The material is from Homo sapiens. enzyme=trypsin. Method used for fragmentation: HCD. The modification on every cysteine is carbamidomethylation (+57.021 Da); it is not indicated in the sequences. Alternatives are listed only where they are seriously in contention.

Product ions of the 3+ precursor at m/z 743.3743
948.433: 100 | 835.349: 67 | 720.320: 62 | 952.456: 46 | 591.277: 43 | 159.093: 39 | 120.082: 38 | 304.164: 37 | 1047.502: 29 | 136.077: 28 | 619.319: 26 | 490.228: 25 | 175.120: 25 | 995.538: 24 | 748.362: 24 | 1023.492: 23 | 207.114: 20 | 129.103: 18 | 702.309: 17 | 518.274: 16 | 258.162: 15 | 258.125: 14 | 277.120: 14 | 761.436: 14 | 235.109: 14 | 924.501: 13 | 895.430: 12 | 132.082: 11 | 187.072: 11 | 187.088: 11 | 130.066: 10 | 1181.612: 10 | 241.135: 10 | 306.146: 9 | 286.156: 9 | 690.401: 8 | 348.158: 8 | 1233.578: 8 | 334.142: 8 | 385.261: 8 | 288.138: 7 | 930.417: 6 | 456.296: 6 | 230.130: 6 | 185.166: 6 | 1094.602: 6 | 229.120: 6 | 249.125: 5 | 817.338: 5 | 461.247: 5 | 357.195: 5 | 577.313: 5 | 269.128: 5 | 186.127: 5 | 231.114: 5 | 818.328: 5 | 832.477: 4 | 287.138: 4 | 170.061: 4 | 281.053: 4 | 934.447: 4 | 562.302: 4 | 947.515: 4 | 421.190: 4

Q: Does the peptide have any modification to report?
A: No, none to report.

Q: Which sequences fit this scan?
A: KAGKASFAYAWVLDETGEER
Chance of being right: 99%

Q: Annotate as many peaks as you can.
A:
* 948.433 = y8
* 835.349 = y7
* 720.320 = y6
* 591.277 = y5
* 159.093 = imm(W)
* 120.082 = imm(F)
* 304.164 = y2
* 1047.502 = y9
* 136.077 = imm(Y)
* 490.228 = y4
* 175.120 = y1
* 995.538 = b10
* 207.114 = int. SF-CO
* 702.309 = y6-H2O
* 258.125 = int. AW
* 761.436 = b8
* 235.109 = int. SF
* 924.501 = b9
* 187.072 = int. GE
* 1181.612 = b11
* 306.146 = int. ASF
* 286.156 = y2-H2O
* 690.401 = b7
* 1233.578 = y10
* 385.261 = b4
* 288.138 = int. ASF-H2O
* 930.417 = y8-H2O
* 456.296 = b5
* 230.130 = int. AW-CO
* 229.120 = int. LD
* 817.338 = y7-H2O
* 357.195 = int. AWV
* 818.328 = y7-NH3
* 287.138 = y2-NH3
* 421.190 = int. YAW